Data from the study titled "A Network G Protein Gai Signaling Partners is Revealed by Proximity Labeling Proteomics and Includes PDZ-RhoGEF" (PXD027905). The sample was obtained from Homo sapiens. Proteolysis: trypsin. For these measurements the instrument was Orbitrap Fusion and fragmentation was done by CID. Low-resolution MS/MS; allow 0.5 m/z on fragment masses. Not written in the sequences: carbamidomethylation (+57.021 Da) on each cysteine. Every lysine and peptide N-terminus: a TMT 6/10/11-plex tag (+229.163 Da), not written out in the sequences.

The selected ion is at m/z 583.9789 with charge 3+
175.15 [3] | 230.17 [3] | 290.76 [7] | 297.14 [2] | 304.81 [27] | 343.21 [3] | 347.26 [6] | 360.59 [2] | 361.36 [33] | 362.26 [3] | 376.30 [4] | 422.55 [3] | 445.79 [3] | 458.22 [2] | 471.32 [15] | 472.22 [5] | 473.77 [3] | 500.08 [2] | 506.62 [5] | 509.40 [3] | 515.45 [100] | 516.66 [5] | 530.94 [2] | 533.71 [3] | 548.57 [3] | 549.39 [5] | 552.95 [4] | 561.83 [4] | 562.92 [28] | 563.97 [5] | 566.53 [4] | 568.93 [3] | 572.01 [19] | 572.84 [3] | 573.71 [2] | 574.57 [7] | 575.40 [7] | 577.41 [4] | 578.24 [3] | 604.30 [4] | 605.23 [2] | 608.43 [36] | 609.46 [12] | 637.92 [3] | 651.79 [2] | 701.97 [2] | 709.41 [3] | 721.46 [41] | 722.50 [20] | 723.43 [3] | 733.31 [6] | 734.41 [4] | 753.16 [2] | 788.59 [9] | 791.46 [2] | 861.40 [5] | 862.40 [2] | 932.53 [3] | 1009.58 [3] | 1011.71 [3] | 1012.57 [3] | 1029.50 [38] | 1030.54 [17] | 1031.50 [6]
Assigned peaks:
y_1 +R 175.15
y_4 +QWD 604.30
y_5 +E 733.31
y_6 +Q 861.40
y_7 +A 932.53
y_8 +P 1029.50
y_8²⁺ 515.45
y_9²⁺ +L 572.01
b_1 +L 343.21
b_2 +Q 471.32
b_3 +H 608.43
b_3²⁺ 304.81
b_4 +L 721.46
b_4²⁺ 361.36
b_7²⁺ +PAQ 509.40
b_9²⁺ +EQ 637.92
b_11²⁺ +WD 788.59
y_9-H2O²⁺ 562.92
b_2+i 472.22
b_3+i 609.46
b_4+i 722.50
y_5+i 734.41
y_6+i 862.40
y_8+i 1030.54
First choice: LQHLPAQEQWDR
Probability correct: 99%
PTMs: only the fixed ones
Elemental formula: C75[13C]4H121N22[15N]O22
Precursor error: -0.7 ppm
Bonds covered: 10 of 11
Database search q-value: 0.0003
Residues whose order the peaks leave open: W10-D11